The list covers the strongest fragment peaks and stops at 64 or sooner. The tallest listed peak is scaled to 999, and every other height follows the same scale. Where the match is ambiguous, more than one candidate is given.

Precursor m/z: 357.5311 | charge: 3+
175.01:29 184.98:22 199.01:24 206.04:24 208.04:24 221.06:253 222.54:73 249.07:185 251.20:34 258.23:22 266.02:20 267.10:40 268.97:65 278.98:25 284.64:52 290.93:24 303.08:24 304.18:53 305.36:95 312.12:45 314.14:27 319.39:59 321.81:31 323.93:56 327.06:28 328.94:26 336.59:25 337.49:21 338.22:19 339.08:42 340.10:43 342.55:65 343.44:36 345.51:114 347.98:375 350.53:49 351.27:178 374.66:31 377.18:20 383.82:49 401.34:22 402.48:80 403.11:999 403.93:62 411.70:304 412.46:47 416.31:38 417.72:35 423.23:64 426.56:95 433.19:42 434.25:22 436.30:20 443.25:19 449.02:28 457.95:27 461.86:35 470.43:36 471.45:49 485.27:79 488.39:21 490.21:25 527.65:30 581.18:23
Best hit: TFQPSVVHR (98%)
Modifications: none; Chemical formula: C48H75N15O13; Share of listed intensity explained: 26%; Source protein: Large ribosomal subunit protein bL34 (rpmH, A0A1E7YKR6); Location: 4-12; Neutral mass: 1069.571 Da; Residues whose order the peaks leave open: T1-F2, P4-V7
Identified fragments: 175.01 [y1], 221.06 [a2], 249.07 [b2], 312.12 [y2], 347.98 [y6^2+], 377.18 [b3], 411.70 [y7^2+]

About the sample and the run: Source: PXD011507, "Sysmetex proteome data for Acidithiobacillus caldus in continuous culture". Derived from Acidithiobacillus caldus. Reference proteome of the acidophilic sulfur-oxidising bacterium Acidithiobacillus caldus grown axenically in continuous culture, part of a biomining project studying planktonic and biofilm cells of single and mixed acidophile cultures on chalcopyrite. The sample: strain: DSM 8584; genome: GCF_000175575.2; setting: axenic continuous culture, 38 °C; medium: Mackintosh basal salt medium with 5 mM potassium tetrathionate, pH 2.0. The enzyme used for digestion was trypsin. MS/MS on LTQ Orbitrap Elite, fragmentation by CID. Fragment tolerance: 0.5 m/z.